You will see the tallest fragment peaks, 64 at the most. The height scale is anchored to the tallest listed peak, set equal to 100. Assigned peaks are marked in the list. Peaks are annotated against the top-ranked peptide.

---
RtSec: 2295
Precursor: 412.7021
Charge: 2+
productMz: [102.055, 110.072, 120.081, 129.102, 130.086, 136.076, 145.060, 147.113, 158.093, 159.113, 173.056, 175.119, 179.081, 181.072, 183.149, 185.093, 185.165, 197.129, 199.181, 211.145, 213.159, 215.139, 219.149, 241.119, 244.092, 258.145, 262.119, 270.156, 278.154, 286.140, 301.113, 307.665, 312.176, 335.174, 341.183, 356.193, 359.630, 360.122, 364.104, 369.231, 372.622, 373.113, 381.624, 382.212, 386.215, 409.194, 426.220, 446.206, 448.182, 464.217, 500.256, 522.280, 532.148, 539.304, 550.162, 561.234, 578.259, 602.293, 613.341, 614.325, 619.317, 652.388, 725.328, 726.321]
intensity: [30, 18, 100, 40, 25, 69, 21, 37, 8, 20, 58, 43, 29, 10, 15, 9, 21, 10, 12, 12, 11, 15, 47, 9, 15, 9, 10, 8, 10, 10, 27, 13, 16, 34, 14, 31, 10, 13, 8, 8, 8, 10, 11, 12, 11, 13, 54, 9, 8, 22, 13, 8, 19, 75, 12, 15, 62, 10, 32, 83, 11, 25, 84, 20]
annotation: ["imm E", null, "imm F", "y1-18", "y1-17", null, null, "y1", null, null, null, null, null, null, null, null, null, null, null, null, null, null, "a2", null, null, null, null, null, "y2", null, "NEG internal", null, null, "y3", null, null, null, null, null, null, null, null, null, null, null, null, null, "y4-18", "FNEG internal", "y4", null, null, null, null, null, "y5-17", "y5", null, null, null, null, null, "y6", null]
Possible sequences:
- VFNEGMK, near certain
Formula: C36H57N9O11S | Monoisotopic mass: 823.3898 Da | Mass error: -0.2 ppm | Explained intensity: 36% | Bond coverage: 6 of 6 | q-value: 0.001 | Observed mass: 823.390 Da | Order taken from the database: none

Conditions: Digestion: trypsin. Acquisition instrument: Q Exactive.